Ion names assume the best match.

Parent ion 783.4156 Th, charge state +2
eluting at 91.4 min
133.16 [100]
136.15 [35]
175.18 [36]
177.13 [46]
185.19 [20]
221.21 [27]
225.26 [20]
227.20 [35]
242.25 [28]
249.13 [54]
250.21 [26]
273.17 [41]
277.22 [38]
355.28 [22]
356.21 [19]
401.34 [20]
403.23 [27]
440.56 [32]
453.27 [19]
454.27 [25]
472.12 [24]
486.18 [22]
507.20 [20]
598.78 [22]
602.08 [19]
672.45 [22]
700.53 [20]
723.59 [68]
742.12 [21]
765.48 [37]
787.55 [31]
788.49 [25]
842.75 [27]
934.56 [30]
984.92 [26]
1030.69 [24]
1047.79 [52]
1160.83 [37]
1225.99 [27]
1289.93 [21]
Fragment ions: y1 = 175.18 | y6 = 672.45 | y7 = 787.55 | y8 = 934.56 | y9 = 1047.79 | y10 = 1160.83 | y11 = 1289.93 | b2 = 277.22 | y9-NH3 = 1030.69 | a2 = 249.13 | immonium Y = 136.15
Candidate sequences: {"LYELLM[Oxidation]DEGVVIR": "confident"}
Mods: oxidation on M6
Theoretical neutral mass: 1564.8171 Da
Mass error: -0.3 ppm
Cleavages seen: 7 of 12
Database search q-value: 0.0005
Source protein: Uncharacterized protein (DR_A0182, Q9RYX2)
Position in protein: 74-86
Species: Deinococcus radiodurans
Precursor neutral mass: 1564.817 Da

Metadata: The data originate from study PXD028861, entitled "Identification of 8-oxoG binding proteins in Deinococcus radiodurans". Sample species: Deinococcus radiodurans R1 = ATCC 13939 = DSM 20539. Sample details: strain: R1 (ATCC 13939); material: whole-cell lysate; genotype: wild type; treatment: 8-oxoG-modified RNA bait; medium: TGY; time: harvested at OD600 0.8; extract: RNA affinity pull-down eluate. The digest was prepared with trypsin. The data were collected using HCD fragmentation. Fragment m/z values are accurate only to about 0.5.